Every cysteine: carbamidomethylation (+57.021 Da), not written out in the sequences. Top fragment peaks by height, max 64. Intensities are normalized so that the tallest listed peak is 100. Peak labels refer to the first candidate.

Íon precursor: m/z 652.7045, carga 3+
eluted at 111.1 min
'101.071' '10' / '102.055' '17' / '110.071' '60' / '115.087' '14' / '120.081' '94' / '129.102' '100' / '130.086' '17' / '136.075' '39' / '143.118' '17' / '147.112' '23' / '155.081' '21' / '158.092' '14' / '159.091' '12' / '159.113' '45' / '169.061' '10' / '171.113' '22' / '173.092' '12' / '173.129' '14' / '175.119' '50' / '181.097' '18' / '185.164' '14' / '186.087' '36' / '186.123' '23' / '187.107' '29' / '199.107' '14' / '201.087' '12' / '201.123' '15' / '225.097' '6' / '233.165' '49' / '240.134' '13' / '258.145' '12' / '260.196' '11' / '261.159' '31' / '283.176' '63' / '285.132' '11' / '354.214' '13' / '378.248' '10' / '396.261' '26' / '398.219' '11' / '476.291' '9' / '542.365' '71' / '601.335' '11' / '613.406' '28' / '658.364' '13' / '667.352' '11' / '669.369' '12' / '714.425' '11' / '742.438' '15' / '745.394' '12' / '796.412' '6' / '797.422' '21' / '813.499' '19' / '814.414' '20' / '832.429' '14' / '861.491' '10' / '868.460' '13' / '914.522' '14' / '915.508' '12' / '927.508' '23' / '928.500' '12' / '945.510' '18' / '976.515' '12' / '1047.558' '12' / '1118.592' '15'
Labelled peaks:
- 147.11: y1 +K
- 260.20: y2 +L
- 542.37: y5 +PGK
- 613.41: y6 +A
- 742.44: y7 +E
- 914.52: y9 +TA
- 261.16: b2 +LF
- 658.36: b5 +IFH
- 745.39: b6 +S
- 832.43: b7 +S
- 945.51: b8 +L
- 129.10: y1-H2O
- 130.09: y1-NH3
- 814.41: b7-H2O
- 927.51: b8-H2O
- 233.17: a2
- 283.18: int PGK
- 354.21: int APGK
- 396.26: int PGKL
- 398.22: int IFH
- 102.06: imm. E
- 110.07: imm. H
- 120.08: imm. F
First choice: LFIFHSSLPTAEAPGKLK 99%
PTMs: none; Share of listed intensity explained: 52%; Bonds covered: 11 of 17; Protein: Protein transport protein Sec24D (SEC24D, O94855); Organism: Homo sapiens; Observed mass: 1955.092 Da

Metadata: Organism: Homo sapiens. Sample details: material: primary fibroblasts; treatment: interleukin 1-beta; extract: cytoplasmic fraction; method: Q Exactive, data-dependent, label-free. The protein sample was treated with trypsin for digestion. Fragmentation method: HCD.